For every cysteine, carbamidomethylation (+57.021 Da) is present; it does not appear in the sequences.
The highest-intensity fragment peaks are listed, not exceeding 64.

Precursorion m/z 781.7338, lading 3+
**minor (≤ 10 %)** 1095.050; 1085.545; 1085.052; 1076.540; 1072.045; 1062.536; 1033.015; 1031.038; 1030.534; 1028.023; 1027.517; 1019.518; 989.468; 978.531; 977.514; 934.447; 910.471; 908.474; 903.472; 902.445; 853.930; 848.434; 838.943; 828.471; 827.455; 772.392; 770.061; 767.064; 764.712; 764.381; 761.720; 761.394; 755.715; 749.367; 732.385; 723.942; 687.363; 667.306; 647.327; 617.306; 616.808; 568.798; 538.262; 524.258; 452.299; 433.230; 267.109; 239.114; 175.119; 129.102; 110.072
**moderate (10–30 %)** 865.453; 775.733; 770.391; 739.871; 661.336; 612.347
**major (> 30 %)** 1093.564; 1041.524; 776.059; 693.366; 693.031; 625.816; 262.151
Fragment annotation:
y1 +R 175.119
y2 +S 262.151
y4 +FE 538.262
y5 +E 667.306
y9(2+) 568.798
y10(2+) +N 625.816
y12(2+) +ID 739.871
y14(2+) +VE 853.930
y15(2+) +L 910.471
y17(3+) +TR 693.031
b2 +HE 267.109
b4 +TR 524.258
b7 +LVE 865.453
b7(2+) 433.230
b8 +I 978.531
b9 +D 1093.564
b14(2+) 838.943
b15(2+) +E 903.472
b17(2+) +FE 1041.524
y7-17 934.447
y8-17 1062.536
y10-18(2+) 616.808
y10-17(2+) 617.306
y17-17(2+) 1030.534
y18-17(2+) 1095.050
b7-17 848.434
b9-17 1076.540
b17-17(2+) 1033.015
a2 239.114
precursor-18(3+) 775.733
precursor-17(3+) 776.059
immonium H 110.072
y17(3+)+i 693.366
y17-17(2+)+i 1031.038
Top hit: HETRLVEIDNGKQREFESR
Confidence: 99%
Could also be: none
Chemical formula: C98H159N33O34; Monoisotopic mass: 2342.1727 Da; Organism: Homo sapiens; Order not shown by the fragments: H1-E2, T3-R4, V6-E7, G11-R14, F16-E17

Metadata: Sampled organism(s): Homo sapiens. Enzymatic digestion was performed using trypsin. Precursor fragmentation: HCD.